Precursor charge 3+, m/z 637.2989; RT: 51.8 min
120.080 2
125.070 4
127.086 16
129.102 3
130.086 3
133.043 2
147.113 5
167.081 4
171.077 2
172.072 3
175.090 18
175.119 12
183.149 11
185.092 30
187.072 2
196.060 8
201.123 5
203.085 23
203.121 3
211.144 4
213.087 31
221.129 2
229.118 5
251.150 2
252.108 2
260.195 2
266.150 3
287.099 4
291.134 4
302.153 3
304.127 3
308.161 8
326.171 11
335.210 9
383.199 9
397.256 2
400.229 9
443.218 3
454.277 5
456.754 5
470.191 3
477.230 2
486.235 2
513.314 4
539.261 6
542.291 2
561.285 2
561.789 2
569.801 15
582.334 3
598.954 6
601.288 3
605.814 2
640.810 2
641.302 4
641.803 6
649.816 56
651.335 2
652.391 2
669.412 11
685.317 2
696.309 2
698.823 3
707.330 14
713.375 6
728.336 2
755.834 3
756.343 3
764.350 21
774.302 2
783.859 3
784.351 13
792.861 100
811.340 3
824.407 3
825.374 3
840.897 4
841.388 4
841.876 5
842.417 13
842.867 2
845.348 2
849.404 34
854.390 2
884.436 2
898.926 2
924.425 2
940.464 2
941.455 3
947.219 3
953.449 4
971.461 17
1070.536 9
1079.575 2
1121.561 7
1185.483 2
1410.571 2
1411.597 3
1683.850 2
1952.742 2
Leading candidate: DPLGNDC(+57.02)PEQDRLPQR
Estimated confidence: secure
Formula: C77H124N26O29S | Explained intensity: 62% | Bonds covered: 12 of 15 | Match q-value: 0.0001 | Protein's organism: Homo sapiens | Observed mass: 1908.875 Da | Residues the ladder does not order: P8-E9, Q10-D11, P14-Q15
Fragment annotation:
133.043	imm(C(cam))
172.072	internal GN
175.119	y1
183.149	internal PL-CO
185.092	a2
211.144	internal PL
213.087	b2
287.099	internal GND
308.161	b3-H2O
326.171	b3
335.210	y5²⁺
400.229	y3
456.754	y7²⁺
470.191	internal PEQD
513.314	y4
561.285	y9-NH3²⁺
561.789	y9-NH3²⁺ 13C
569.801	y9²⁺
598.954	y15³⁺
640.810	y10-H2O²⁺
641.302	y10-NH3²⁺
641.803	y10-NH3²⁺ 13C
649.816	y10²⁺
652.391	y5-NH3
669.412	y5
698.823	y11-NH3²⁺
707.330	y11²⁺
755.834	b13²⁺
764.350	y12²⁺
783.859	y13-H2O²⁺
784.351	y13-NH3²⁺
792.861	y13²⁺
840.897	y14-NH3²⁺
849.404	y14²⁺
1121.561	y9-NH3

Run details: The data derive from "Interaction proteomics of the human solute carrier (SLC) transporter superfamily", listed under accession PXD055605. Organism(s): Homo sapiens. Experimental condition: strain: HEK 293 Jump In T-REx; material: cells; genotype: overexpression of strep-HA-tagged SLC15A3; treatment: doxycycline induction; dose: 1 µg/mL doxycycline; time: 24 h induction; medium: high-glucose DMEM with 10% FBS; extract: StrepTactin affinity purification. Digestion: trypsin. Acquisition details: instrument Q Exactive, fragmentation HCD.